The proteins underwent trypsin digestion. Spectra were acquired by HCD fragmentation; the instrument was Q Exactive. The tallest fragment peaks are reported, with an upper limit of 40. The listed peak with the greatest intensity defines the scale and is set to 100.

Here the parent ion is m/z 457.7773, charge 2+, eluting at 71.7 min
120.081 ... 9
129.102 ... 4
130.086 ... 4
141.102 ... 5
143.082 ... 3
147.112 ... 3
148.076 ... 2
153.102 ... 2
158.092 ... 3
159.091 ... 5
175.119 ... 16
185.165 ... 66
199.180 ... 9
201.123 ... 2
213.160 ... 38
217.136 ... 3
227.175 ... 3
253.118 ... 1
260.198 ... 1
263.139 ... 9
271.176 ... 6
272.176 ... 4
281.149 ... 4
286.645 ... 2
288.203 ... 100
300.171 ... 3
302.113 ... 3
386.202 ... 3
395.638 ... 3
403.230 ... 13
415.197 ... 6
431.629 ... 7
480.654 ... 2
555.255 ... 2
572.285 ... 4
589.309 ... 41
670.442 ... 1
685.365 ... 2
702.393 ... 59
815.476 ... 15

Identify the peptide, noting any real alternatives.
VLIWDLR
Certainty: 99%

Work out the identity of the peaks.
288.20 y_2
185.17 a_2
702.39 y_5
589.31 y_4
213.16 b_2
175.12 y_1
815.48 y_6
403.23 y_3
199.18 internal LI-CO
271.18 y_2-NH3
415.20 internal IWD
159.09 W immonium
272.18 internal IW-CO
572.29 y_4-NH3
386.20 y_3-NH3
300.17 internal IW
158.09 y_1-NH3
302.11 internal WD
227.18 internal LI
685.37 y_5-NH3
286.65 y_4-NH3++

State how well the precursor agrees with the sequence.
Calculated m/z 457.7765 implies an error of +1.6 ppm.

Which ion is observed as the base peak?
The peak at m/z 288.203 is y_2: the last 2 residues (LR), charge 1+.

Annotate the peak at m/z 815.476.
m/z 815.476 is y_6: the last 6 residues (LIWDLR), charge 1+.